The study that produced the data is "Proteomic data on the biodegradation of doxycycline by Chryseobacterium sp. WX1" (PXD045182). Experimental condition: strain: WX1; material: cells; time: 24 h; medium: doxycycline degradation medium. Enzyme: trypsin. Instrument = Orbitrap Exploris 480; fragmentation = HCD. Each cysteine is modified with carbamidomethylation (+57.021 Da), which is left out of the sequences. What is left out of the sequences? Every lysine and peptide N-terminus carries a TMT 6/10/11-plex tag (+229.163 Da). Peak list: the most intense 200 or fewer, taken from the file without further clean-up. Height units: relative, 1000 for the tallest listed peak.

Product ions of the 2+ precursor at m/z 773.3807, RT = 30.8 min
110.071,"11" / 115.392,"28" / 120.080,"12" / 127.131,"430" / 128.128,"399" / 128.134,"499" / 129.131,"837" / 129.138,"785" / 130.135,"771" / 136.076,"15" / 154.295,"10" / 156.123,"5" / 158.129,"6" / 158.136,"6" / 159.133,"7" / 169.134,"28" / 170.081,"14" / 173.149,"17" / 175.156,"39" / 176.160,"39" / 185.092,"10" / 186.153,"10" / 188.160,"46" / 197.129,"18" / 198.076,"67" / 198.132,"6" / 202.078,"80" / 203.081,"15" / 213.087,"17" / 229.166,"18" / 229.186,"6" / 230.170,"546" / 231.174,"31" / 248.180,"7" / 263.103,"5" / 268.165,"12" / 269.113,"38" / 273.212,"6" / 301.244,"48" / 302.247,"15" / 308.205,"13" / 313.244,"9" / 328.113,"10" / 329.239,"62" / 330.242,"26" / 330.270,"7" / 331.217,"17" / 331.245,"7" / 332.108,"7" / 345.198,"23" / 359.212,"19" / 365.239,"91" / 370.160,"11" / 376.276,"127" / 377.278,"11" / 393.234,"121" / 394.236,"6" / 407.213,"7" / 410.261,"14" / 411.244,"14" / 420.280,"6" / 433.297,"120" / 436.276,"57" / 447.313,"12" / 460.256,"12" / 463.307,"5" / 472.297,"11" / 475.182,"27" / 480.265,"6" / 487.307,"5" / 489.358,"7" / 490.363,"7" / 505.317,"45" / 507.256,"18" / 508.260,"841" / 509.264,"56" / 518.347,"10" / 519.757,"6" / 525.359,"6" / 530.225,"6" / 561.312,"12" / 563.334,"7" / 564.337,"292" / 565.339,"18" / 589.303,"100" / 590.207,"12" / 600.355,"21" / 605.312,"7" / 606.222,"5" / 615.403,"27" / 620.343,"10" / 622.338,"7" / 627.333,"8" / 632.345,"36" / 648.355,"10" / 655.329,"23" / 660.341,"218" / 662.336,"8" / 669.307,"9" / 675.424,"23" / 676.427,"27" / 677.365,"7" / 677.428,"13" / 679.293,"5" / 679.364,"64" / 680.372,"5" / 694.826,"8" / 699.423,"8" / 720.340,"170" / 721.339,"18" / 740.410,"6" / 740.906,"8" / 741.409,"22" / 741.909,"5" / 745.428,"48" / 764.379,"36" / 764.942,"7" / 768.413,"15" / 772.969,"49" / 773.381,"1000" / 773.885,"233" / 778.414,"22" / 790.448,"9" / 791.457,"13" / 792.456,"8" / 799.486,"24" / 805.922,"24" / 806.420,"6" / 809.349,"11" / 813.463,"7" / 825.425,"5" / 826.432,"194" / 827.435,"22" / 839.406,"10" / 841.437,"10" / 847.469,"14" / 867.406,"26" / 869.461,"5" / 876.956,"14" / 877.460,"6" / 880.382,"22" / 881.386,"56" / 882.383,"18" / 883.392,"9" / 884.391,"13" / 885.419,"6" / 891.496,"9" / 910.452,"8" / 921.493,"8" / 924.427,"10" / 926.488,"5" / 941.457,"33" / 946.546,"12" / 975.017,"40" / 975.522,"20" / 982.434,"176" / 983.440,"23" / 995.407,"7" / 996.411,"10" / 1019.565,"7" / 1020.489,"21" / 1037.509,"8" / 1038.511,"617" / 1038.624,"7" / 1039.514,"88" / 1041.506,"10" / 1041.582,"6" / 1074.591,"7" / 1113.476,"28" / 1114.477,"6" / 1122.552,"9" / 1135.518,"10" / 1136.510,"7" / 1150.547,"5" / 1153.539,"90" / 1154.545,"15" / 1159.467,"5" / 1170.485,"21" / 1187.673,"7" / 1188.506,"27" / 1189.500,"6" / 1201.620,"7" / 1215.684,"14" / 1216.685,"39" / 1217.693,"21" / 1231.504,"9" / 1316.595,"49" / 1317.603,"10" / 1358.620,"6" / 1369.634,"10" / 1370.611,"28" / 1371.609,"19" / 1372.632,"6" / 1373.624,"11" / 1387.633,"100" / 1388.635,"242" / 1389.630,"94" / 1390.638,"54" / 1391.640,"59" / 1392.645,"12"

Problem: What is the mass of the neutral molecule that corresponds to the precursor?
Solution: 1544.747 Da [(m/z − 1.00728) × 2].

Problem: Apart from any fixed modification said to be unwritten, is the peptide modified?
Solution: No.

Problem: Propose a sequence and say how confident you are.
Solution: YDPDFDMGK (prob. 0.90)

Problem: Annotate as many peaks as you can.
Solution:
* 773.381 = precursor++
* 508.260 = b2
* 129.131 = reporter ion
* 129.138 = reporter ion
* 130.135 = reporter ion
* 1038.511 = y7
* 230.170 = tag ion
* 128.134 = reporter ion
* 127.131 = reporter ion
* 128.128 = reporter ion
* 564.337 = y3
* 773.885 = precursor++ isotope
* 826.432 = y5
* 982.434 = b6
* 720.340 = b4
* 376.276 = y1
* 393.234 = b1
* 433.297 = y2
* 365.239 = a1
* 1153.539 = y8
* 1039.514 = y7 isotope
* 679.364 = y4
* 509.264 = b2 isotope
* 764.379 = precursor-H2O++
* 941.457 = y6
* 231.174 = tag ion isotope
* 1113.476 = b7
* 475.182 = int(DPDF)
* 867.406 = b5
* 983.440 = b6 isotope
* 827.435 = y5 isotope
* 565.339 = y3 isotope
* 721.339 = b4 isotope
* 213.087 = int(DP)
* 136.076 = Imm-Y
* 1154.545 = y8 isotope
* 120.080 = Imm-F
* 377.278 = y1 isotope
* 328.113 = int(DPD)
* 1135.518 = y8-H2O
* 924.427 = y6-NH3
* 185.092 = int(DP-CO)
* 662.336 = y4-NH3
* 605.312 = b3
* 519.757 = y7++
* 394.236 = b1 isotope
* 480.265 = a2
* 1114.477 = b7 isotope
* 680.372 = y4 isotope
* 606.222 = int(PDFDM)
* 263.103 = int(DF)

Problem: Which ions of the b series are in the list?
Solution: b1, b2, b3, b4, b5, b6 and b7.

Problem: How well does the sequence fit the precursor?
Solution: With a calculated m/z of 773.3866, the error comes to -7.6 ppm.